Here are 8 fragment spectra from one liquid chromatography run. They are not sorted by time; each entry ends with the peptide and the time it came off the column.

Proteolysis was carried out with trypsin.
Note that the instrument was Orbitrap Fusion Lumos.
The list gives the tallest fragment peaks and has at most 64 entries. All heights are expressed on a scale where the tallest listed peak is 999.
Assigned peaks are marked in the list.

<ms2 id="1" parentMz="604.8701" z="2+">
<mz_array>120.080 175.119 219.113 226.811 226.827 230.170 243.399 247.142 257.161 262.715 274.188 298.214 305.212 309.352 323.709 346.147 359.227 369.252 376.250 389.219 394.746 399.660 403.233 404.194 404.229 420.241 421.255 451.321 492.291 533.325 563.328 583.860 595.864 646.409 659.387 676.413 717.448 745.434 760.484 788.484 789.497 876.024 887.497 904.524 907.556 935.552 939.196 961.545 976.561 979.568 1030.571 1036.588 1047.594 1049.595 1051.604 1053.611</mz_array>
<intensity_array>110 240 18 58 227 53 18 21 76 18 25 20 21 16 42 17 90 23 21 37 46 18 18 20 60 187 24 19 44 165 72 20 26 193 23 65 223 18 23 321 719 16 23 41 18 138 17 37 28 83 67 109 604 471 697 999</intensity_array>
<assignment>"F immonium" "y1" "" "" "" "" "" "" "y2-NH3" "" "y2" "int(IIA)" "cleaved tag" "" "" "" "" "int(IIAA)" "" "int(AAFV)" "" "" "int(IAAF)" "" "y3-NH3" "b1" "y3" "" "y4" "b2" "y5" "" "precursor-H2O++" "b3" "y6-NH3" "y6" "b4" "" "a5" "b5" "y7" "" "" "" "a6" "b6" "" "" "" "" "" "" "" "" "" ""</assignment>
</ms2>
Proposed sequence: (+304.21)-DIIAAFVR, firm, 99%
RT: 83.9 min

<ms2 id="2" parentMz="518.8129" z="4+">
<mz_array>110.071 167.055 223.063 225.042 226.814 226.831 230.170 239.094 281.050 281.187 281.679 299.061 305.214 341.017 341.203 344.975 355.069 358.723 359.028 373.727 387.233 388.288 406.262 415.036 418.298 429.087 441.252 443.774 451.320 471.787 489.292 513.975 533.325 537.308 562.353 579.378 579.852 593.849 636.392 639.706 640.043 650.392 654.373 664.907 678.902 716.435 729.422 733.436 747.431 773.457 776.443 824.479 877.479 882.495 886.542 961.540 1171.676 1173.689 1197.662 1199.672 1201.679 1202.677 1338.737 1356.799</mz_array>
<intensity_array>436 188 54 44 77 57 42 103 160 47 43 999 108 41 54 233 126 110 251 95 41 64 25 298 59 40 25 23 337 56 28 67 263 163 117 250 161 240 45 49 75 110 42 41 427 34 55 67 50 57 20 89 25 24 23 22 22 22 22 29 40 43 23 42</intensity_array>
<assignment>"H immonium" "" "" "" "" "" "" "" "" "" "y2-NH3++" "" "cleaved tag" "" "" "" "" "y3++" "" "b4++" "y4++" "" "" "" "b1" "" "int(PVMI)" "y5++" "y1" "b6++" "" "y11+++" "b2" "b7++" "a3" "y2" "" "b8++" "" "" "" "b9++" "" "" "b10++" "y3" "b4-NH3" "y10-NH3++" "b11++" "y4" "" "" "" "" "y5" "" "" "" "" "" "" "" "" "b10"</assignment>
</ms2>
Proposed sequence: (+304.21)-LDGRPVMIIGHQK(+304.21), firm, 99%
RT: 59.4 min

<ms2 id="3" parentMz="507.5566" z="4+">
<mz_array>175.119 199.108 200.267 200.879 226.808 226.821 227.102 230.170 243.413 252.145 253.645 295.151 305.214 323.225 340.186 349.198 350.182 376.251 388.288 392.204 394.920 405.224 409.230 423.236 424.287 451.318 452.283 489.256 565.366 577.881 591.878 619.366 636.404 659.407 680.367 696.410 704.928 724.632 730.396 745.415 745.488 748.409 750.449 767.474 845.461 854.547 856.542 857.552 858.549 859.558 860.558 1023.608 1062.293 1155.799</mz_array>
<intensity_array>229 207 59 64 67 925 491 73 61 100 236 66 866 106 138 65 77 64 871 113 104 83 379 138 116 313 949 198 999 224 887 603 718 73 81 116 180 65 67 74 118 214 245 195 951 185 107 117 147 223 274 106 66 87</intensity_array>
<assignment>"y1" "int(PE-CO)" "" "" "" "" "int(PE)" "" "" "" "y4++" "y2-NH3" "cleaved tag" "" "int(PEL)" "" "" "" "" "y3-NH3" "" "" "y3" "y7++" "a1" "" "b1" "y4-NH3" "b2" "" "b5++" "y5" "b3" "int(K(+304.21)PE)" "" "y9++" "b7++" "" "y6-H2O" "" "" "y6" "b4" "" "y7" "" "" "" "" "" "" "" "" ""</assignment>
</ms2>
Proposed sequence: (+304.21)-FLANK(+304.21)PELPPHR, firm, 99%
RT: 60.5 min

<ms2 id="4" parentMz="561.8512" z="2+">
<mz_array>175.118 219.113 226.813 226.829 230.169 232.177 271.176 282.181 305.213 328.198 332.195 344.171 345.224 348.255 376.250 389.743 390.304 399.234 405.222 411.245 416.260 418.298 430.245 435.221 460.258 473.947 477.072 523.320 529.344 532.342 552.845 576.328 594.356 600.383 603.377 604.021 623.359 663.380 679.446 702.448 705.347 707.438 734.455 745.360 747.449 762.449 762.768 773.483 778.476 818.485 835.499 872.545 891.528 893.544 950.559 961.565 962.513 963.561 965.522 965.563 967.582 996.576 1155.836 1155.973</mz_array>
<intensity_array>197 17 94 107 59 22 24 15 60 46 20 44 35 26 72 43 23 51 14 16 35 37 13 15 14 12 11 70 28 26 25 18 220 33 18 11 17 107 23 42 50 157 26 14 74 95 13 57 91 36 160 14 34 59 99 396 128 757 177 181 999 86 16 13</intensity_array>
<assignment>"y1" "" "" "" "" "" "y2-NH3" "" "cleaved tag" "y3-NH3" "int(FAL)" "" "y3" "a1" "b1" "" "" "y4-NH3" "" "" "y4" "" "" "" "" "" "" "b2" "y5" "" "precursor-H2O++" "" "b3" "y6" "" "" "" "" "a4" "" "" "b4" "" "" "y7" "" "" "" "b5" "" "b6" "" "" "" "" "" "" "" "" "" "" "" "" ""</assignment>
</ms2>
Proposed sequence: (+304.21)-AFALAGLR, firm, 99%
RT: 72.9 min

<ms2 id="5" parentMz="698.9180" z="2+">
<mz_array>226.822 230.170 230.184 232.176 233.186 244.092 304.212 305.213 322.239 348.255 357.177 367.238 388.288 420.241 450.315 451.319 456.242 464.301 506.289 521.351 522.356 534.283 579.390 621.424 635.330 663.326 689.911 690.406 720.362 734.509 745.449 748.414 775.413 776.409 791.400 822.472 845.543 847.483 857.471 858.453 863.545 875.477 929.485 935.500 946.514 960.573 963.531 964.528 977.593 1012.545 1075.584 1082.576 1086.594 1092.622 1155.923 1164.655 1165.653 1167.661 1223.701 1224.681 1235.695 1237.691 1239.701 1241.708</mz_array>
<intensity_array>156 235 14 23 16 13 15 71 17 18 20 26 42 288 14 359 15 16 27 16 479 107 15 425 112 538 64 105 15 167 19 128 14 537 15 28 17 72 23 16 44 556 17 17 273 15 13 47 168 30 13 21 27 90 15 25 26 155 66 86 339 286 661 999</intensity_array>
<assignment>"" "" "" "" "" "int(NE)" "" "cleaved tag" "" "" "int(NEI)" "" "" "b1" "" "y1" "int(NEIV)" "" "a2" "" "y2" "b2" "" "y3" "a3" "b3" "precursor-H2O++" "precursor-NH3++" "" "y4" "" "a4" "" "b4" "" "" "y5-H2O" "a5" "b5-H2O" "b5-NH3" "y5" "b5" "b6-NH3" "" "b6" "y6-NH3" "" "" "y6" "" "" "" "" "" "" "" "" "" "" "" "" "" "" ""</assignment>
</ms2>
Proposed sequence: (+304.21)-DNEIVAK(+304.21), firm, 99%
RT: 49.2 min

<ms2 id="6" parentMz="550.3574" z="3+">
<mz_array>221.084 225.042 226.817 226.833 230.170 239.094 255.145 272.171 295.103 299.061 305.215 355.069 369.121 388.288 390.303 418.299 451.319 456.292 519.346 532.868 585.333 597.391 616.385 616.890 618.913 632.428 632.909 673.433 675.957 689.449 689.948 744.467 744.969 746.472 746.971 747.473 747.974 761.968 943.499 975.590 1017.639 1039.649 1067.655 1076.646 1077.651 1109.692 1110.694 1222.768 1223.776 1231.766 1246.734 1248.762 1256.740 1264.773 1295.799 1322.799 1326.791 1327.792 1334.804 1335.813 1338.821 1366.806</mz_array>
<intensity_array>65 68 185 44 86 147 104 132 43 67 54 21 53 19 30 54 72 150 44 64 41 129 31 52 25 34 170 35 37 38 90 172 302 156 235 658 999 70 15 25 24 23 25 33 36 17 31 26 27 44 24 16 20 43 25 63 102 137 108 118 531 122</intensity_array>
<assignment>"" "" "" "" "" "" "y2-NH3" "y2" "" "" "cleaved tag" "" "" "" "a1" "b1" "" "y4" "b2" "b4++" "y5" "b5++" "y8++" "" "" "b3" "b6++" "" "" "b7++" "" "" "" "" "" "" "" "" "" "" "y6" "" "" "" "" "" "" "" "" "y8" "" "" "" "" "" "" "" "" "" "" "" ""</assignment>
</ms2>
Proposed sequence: (+304.21)-ITIK(+304.21)EAIPR, firm, 99%
RT: 64.2 min

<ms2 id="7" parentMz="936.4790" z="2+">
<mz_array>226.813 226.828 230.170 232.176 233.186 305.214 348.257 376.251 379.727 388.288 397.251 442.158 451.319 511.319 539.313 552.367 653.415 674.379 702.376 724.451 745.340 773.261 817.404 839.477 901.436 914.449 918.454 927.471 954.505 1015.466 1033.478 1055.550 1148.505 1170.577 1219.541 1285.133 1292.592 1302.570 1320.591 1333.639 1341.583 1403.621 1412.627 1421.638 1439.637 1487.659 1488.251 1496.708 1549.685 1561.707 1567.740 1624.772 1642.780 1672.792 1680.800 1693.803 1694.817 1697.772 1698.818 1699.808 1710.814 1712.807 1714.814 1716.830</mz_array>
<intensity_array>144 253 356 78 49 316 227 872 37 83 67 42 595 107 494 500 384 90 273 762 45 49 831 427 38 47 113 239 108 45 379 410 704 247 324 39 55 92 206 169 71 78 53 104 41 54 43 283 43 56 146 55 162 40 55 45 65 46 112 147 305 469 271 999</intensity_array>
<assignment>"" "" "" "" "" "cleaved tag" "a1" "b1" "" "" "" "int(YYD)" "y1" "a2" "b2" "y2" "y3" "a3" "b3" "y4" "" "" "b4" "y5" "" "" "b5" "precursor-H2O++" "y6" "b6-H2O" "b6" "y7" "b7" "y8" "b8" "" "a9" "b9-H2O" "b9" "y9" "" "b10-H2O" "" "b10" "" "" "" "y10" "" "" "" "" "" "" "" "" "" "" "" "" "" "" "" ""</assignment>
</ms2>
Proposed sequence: (+304.21)-AYYDTDDATTK(+304.21), firm, 99%
RT: 49.0 min

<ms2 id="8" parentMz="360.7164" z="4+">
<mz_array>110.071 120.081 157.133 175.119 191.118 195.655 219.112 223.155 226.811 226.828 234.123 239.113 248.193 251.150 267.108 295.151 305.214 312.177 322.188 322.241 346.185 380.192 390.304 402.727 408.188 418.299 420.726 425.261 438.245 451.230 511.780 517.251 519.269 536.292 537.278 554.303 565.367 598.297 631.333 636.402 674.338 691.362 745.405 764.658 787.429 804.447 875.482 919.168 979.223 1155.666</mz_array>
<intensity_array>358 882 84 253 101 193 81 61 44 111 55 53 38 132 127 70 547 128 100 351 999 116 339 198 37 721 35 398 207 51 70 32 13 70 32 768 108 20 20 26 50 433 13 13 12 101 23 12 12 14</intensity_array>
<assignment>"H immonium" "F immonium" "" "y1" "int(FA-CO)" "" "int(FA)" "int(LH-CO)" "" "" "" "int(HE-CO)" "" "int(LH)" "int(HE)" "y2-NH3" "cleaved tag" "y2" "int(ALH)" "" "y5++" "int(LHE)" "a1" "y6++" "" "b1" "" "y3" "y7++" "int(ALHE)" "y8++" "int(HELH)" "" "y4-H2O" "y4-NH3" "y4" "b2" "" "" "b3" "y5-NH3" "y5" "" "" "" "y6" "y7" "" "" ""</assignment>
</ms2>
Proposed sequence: (+304.21)-IFALHELHR, firm, 99%
RT: 60.9 min